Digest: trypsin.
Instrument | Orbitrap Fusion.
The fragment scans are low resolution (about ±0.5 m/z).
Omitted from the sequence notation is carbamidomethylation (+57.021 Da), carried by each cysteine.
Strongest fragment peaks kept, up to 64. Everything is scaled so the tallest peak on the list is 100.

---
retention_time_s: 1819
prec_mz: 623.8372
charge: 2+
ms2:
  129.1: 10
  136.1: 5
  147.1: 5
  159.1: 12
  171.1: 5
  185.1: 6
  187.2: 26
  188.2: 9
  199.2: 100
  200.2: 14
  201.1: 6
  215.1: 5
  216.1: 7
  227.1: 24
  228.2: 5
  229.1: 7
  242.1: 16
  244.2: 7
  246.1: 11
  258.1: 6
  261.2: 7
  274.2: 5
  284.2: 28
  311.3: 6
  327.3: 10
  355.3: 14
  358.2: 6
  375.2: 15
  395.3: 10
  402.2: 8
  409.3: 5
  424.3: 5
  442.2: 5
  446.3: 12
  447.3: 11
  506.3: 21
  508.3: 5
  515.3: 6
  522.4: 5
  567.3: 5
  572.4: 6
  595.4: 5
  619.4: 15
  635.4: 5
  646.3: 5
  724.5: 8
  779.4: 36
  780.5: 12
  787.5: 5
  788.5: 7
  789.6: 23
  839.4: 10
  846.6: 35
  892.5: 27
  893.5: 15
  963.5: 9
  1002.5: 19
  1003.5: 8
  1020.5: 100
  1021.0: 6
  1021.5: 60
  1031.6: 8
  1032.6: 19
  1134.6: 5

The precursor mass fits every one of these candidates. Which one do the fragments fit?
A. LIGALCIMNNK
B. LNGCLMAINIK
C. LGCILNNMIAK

A, LIGALCIMNNK. The b and y ions that match come to 14 for A, 4 for B and 4 for C.

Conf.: near certain, 99%
Marked peaks: 147.1 is y1, 261.2 is y2, 375.2 is y3, 506.3 is y4, 619.4 is y5, 779.4 is y6, 892.5 is y7, 963.5 is y8, 1020.5 is y9, 567.3 is y10(2+), 227.1 is b2, 284.2 is b3, 355.3 is b4, 129.1 is y1-H2O, 244.2 is y2-NH3, 358.2 is y3-NH3, 1002.5 is y9-H2O, 724.5 is b7-NH3, 199.2 is a2, 327.3 is a4, 780.5 is y6 M+1, 893.5 is y7 M+1